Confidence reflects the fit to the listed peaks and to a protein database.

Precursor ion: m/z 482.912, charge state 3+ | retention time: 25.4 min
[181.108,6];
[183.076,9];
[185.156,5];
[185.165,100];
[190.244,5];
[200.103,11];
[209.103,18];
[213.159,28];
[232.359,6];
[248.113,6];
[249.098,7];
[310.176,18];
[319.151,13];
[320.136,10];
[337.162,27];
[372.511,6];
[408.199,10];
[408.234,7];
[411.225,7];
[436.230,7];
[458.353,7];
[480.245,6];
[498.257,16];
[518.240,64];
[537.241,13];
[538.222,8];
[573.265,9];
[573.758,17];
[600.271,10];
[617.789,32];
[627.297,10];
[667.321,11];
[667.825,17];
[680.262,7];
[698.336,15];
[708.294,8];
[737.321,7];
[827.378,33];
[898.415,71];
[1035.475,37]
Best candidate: LVAQHAEAESTYK
P(correct): 0.99
Modified residues: none
Elemental formula: C63H99N17O22
Cleavages seen: 10 of 12
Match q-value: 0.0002
Protein: Protein translocase subunit SecA (secA, Q8KD18)
Residues: 967-979
Organism: Chlorobaculum tepidum
Observed mass: 1445.714 Da
Peak annotations: 185.165 [a2]; 898.415 [y8]; 518.240 [y9++]; 1035.475 [y9]; 827.378 [y7]; 617.789 [y11++]; 213.159 [b2]; 337.162 [internal AQH]; 209.103 [internal HA]; 310.176 [y2]; 667.825 [y12++ iso1]; 573.758 [y10-NH3++]; 498.257 [y4]; 698.336 [y6]; 667.321 [y12++]; 200.103 [internal AQ]; 408.199 [internal AQHA]; 627.297 [y5]; 573.265 [y10-H2O++]; 436.230 [internal VAQH]; 411.225 [y3]; 181.108 [internal HA-CO]; 480.245 [y4-H2O]

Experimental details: Sample: Chlorobaculum tepidum TLS. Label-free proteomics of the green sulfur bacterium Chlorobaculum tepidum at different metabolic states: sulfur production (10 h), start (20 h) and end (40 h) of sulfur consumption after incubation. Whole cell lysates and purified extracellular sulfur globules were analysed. Proteolysis was carried out with trypsin. MS2 fragmentation method: HCD.